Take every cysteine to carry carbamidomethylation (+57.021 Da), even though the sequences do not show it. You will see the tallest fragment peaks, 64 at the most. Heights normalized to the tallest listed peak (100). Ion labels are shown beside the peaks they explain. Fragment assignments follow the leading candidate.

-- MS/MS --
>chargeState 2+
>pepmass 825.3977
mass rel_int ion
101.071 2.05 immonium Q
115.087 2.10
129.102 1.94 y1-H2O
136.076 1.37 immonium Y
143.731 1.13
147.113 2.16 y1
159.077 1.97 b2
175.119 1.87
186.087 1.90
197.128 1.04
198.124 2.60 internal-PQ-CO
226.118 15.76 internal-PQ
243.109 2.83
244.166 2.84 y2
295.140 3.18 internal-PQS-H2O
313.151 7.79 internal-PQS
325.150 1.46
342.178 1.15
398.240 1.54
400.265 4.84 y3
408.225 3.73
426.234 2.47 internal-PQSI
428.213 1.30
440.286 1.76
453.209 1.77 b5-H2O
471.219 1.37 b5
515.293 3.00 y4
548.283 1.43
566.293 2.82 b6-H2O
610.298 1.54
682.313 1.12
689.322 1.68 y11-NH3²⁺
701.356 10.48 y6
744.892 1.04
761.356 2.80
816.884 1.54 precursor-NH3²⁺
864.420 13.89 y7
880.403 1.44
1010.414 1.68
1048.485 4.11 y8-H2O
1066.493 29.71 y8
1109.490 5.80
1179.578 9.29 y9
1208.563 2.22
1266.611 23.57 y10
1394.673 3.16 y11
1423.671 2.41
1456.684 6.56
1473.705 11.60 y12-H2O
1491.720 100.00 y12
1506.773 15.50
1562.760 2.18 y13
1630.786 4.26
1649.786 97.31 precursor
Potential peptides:
* SAPQSIW[Oxidation]YGEDRPK [75%]
Measured neutral mass: 1648.781 Da

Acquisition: The sample was sourced from Nicotiana benthamiana. Proteins were cut into peptides with trypsin. Peaks come from MaxQuant's processed lists, in which most multiply charged fragments are given as 1+.